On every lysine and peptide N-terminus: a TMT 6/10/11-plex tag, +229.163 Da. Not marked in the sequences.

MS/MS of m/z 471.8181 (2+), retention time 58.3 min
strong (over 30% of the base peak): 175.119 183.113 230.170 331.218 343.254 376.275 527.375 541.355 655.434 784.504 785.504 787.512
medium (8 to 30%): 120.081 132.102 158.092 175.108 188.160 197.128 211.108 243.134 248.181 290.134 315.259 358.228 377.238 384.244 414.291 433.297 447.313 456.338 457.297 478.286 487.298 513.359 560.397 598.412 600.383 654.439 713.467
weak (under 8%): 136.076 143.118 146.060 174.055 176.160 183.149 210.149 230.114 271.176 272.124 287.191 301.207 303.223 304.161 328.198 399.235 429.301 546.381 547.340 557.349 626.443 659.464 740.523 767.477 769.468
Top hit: LLAAGLR
Conf.: 0.90
Not ruled out: LLAAGIR, 0.10
Leucine and isoleucine cannot be told apart here.
Matched intensity: 36% | Bond coverage: 6 of 6 | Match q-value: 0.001 | Neutral mass: 941.622 Da
Assigned peaks, assuming the first: 158.092 (y1-NH3), 175.119 (y1), 230.170 (tag ion), 271.176 (y2-NH3), 315.259 (a1), 328.198 (y3-NH3), 343.254 (b1), 399.235 (y4-NH3), 456.338 (b2), 487.298 (y5), 527.375 (b3), 598.412 (b4), 600.383 (y6), 655.434 (b5)

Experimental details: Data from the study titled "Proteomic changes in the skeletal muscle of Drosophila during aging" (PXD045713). The sample was sourced from Drosophila melanogaster. Sample details: run type: fraction series; strain: w1118; material: thorax (skeletal muscle), male; mixed conditions: age 1 week and 8 weeks; fraction: 15. Protease used: trypsin. Spectra from Orbitrap Fusion, fragmentation method HCD.